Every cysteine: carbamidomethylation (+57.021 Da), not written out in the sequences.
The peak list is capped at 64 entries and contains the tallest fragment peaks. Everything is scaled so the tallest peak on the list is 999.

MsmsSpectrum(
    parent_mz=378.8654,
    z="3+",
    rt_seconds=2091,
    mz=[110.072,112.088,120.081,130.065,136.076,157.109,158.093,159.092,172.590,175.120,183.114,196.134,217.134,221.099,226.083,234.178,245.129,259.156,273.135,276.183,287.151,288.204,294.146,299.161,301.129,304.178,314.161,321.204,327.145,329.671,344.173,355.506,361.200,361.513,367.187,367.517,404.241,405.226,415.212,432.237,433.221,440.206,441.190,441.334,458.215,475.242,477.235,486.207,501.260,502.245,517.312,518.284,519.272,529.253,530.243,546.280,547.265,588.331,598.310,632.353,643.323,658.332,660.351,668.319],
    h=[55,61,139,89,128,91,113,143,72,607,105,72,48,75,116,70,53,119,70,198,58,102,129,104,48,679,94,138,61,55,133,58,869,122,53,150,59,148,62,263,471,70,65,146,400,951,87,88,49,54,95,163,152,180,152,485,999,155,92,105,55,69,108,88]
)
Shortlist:
1. RFQ[Deamidated]NLNWR | 60%
2. RFQN[Deamidated]LNWR | 35%
Localization is not certain.
Observed mass: 1133.574 Da
Fragment matches for the first candidate:
Imm-R-NH3: 112.088
Imm-F: 120.081
y1-H2O: 157.109
y1-NH3: 158.093
Imm-W: 159.092
y2-NH3 2+: 172.590
y1: 175.120
internal-NW-CO: 273.135
a2: 276.183
b2-NH3: 287.151
internal-NW: 301.129
b2: 304.178
y2-NH3: 344.173
y2: 361.200
a3: 405.226
b3-H2O: 415.212
b3: 433.221
y3-NH3: 458.215
y3: 475.242
a4: 519.272
b4-H2O: 529.253
b4-NH3: 530.243
b4: 547.265
y4: 588.331
a5: 632.353
b5-NH3: 643.323
b5: 660.351

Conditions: Species: Homo sapiens. Digestion of the proteins employed trypsin. MS2 fragmentation method: HCD.